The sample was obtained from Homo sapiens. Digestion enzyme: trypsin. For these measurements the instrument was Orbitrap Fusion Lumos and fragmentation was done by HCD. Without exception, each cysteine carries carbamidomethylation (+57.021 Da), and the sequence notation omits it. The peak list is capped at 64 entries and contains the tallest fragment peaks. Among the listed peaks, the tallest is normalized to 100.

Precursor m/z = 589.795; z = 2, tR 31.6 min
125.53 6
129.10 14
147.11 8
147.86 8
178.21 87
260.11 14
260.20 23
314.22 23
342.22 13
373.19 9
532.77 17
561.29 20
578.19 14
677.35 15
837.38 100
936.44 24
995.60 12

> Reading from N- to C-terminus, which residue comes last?
K, lysine.

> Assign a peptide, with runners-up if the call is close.
K[GG]VCSTNDLK
Match confidence: 0.99

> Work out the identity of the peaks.
ion	m/z
y1-H2O	129.10
y1	147.11
int VC	260.11
y2	260.20
a2	314.22
b2	342.22
y6	677.35
y7	837.38
y8	936.44

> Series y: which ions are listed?
y1, y2, y6, y7 and y8.

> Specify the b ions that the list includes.
b2.

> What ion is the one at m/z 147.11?
You are looking at y1 at m/z 147.11, which corresponds to the last residue (K), charge 1+.